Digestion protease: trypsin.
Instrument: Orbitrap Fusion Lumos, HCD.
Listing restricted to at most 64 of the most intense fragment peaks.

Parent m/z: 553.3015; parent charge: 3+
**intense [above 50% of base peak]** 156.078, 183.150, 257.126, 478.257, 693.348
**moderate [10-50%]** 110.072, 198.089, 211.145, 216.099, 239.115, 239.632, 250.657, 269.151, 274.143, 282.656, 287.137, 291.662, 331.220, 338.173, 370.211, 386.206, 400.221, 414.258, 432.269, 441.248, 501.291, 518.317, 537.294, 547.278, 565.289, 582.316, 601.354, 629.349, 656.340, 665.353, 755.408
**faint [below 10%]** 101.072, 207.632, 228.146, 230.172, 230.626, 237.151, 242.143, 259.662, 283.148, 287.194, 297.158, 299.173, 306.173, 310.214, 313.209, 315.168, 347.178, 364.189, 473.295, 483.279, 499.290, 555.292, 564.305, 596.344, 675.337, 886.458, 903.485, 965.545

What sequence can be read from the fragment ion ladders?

At charge 3+, a precursor m/z of 553.3015 gives a neutral mass of 1656.883 Da.

Series: y; read from: C-terminus; start: water plus a proton (19.018):
y1 156.078: +137.060 = H
y2 257.126: +101.048 = T
y3 370.211: +113.085 = L/I
y4 441.248: +71.037 = A
y5 555.292: +114.044 = N
y6 656.340: +101.048 = T
y7 755.408: +99.068 = V
y9 965.545: +210.137 = tentatively L/I + P, order unknown
Between the last y ion and the whole peptide (MH+): 692.34 = an unread stretch

The b series goes from the N-terminus, and its starting value is a proton (1.007):
b1 331.220: +330.213 = T with the terminal +229.16
b2 478.257: +147.037 = M(+15.99)
b3 565.289: +87.032 = S
b4 693.348: +128.059 = Q
b6 903.485: +210.137 = tentatively L/I + P, order unknown

From these steps alone: [TMT6plex]-TM[Oxidation]SQ[210.137 Da]VTNALTH. I and L are not distinguished.

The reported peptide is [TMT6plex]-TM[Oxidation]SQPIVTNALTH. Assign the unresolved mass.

PI accounts for the 210.137 gap (calc. 210.137).
The whole peptide comes to 1656.871 Da, against 1656.883 measured.

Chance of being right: 99%
Annotated peaks:
101.072	immonium Q
110.072	immonium H
156.078	y1
183.150	internal PI-CO
198.089	internal SQ-H2O
211.145	internal PI
216.099	internal SQ
230.172	tag ion
239.115	y2-H2O
257.126	y2
287.137	internal TNA
297.158	internal VTN-H2O
299.173	internal NAL
310.214	internal PIV
315.168	internal VTN
331.220	b1
370.211	y3
386.206	internal VTNA
400.221	internal TNAL
414.258	b2-CH4SO
441.248	y4
478.257	b2
483.279	y9(2+)
501.291	b3-CH4SO
537.294	a3
547.278	b3-H2O
555.292	y5
565.289	b3
596.344	internal PIVTNA
629.349	b4-CH4SO
656.340	y6
665.353	a4
675.337	b4-H2O
693.348	b4
755.408	y7
886.458	b6-NH3
903.485	b6
965.545	y9